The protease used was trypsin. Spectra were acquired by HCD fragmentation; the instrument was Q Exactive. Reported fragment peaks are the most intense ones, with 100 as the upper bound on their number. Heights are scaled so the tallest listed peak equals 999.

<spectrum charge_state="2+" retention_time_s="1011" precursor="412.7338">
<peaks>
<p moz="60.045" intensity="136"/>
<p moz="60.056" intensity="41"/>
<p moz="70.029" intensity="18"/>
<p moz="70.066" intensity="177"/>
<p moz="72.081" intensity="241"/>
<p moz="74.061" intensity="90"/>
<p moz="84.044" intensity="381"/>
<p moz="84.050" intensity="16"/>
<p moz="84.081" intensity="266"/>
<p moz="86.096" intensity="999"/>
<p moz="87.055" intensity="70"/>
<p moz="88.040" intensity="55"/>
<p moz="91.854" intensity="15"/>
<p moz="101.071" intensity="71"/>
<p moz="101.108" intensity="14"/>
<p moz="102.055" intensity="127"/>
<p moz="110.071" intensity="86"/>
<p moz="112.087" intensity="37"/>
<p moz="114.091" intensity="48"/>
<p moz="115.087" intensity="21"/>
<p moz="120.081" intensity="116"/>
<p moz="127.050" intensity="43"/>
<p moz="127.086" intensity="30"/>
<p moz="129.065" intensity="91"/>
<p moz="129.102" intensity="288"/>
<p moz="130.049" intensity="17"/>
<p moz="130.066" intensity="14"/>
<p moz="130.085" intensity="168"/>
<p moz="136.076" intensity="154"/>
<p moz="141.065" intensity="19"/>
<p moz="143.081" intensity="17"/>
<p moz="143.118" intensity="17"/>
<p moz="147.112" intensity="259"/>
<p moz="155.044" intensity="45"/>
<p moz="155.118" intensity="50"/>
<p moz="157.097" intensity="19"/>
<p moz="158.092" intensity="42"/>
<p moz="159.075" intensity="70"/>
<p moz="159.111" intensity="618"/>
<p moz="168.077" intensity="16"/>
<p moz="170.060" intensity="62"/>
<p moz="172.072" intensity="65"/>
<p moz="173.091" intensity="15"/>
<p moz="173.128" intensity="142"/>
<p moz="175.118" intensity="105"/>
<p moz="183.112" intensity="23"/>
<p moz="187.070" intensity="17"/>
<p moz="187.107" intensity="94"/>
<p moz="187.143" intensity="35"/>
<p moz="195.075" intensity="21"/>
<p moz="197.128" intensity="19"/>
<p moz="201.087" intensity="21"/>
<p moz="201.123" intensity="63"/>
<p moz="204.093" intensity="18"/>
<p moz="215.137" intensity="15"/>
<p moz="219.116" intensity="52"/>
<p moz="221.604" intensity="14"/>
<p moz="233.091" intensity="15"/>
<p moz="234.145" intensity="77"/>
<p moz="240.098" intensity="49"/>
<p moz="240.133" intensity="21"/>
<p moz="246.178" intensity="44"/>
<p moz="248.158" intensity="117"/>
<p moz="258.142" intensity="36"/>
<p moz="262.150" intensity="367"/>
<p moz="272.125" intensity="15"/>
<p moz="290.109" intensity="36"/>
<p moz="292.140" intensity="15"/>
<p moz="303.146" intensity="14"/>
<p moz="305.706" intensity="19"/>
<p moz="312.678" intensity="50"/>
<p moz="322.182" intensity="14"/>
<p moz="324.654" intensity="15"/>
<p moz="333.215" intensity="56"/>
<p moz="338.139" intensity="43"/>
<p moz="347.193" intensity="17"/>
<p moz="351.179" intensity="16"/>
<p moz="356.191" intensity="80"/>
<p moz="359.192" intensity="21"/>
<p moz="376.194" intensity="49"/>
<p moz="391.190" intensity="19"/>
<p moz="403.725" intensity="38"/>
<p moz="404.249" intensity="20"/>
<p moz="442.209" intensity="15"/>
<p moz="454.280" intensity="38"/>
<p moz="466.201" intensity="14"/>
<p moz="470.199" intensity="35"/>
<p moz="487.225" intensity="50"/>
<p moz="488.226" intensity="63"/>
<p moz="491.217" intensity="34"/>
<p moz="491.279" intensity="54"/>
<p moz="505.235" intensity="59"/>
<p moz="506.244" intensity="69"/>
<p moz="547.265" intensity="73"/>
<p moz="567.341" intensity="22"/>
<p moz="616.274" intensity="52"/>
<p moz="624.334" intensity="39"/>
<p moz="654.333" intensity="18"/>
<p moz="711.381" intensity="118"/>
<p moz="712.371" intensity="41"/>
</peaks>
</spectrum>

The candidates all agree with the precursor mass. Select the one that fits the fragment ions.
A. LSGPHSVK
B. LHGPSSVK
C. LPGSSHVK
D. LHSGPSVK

Best fit: A
Matching b and y ions: 9 for A, 5 for B, 4 for C and 5 for D.

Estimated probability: 0.98
Annotation: 60.045 is immonium S | 70.066 is immonium P | 72.081 is immonium V | 84.081 is immonium K-NH3 | 86.096 is immonium L/I | 101.108 is immonium K | 110.071 is immonium H | 129.102 is y1-H2O | 130.085 is y1-NH3 | 147.112 is y1 | 173.128 is a2 | 183.112 is b2-H2O | 201.123 is b2 | 240.133 is b3-H2O | 246.178 is y2 | 258.142 is b3 | 292.140 is GPH internal | 312.678 is y6^2 | 333.215 is y3 | 347.193 is y7-H2O^2 | 356.191 is y7^2 | 403.725 is parent-H2O^2 | 624.334 is y6 | 711.381 is y7